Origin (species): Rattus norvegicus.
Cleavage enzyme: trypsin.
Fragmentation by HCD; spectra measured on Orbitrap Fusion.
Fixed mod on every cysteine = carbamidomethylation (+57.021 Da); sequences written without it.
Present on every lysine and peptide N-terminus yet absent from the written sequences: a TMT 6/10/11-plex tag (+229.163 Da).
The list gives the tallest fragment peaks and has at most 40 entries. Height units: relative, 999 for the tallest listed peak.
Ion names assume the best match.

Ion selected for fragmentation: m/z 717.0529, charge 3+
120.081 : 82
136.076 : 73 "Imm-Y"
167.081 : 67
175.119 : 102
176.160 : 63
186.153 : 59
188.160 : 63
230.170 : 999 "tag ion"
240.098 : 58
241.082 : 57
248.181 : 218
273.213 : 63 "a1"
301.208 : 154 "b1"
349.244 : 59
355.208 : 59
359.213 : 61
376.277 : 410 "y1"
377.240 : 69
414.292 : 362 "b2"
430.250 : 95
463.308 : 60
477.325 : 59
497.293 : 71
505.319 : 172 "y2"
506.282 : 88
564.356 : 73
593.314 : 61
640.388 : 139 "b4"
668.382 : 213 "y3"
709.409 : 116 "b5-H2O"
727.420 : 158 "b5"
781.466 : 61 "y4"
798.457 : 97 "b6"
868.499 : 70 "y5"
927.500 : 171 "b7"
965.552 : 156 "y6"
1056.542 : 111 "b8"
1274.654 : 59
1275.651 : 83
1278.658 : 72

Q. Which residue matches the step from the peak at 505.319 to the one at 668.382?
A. The separation is 163.063, consistent with tyrosine (Y) at residue mass 163.063.

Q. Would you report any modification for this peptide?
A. No, none to report.

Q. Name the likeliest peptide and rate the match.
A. ALPESAEEQPSLYEK - 0.99

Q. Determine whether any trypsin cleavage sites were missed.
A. None.

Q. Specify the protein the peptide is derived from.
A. Novel acetylcholine receptor chaperone (Tmem35a, Q6JAM9), residues 144 to 158.